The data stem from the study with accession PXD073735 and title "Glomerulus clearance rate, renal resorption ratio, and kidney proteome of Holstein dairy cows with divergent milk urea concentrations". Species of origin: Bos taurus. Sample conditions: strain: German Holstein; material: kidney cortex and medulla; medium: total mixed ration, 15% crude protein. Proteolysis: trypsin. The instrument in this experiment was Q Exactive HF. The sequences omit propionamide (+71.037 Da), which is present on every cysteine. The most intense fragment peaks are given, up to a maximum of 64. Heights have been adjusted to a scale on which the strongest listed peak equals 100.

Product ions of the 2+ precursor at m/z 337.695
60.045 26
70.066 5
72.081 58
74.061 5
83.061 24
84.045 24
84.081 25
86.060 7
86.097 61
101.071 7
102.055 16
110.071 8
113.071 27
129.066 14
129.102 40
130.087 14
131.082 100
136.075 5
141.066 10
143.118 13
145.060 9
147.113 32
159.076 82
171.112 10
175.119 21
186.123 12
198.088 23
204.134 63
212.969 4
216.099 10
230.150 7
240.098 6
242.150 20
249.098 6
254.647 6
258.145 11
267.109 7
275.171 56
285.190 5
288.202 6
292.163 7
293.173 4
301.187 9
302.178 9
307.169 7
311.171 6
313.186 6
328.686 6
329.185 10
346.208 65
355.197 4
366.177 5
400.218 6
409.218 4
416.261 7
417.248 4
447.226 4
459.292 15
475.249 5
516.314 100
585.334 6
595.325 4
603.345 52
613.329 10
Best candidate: ASGLAAGK (prob. 99%)
Mods: none
Formula: C28H51N9O10
Matched intensity: 76%
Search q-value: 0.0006
Measured neutral mass: 673.375 Da
Marked peaks: 60.05 -> immonium S | 84.08 -> immonium K-NH3 | 86.10 -> immonium L/I | 101.07 -> internal AG-CO | 129.07 -> internal AG | 129.10 -> y1-H2O | 130.09 -> y1-NH3 | 131.08 -> a2 | 141.07 -> b2-H2O | 143.12 -> internal GL-CO | 145.06 -> internal SG | 147.11 -> y1 | 159.08 -> b2 | 171.11 -> internal GL | 186.12 -> y2-H2O | 198.09 -> b3-H2O | 204.13 -> y2 | 216.10 -> b3 | 230.15 -> y5++ | 242.15 -> internal GLA | 258.15 -> y3-NH3 | 275.17 -> y3 | 293.17 -> y7-H2O++ | 301.19 -> a4 | 302.18 -> y7++ | 311.17 -> b4-H2O | 313.19 -> internal GLAA | 328.69 -> parent-H2O++ | 329.19 -> b4 | 346.21 -> y4 | 400.22 -> b5 | 459.29 -> y5 | 516.31 -> y6 | 585.33 -> y7-H2O | 603.35 -> y7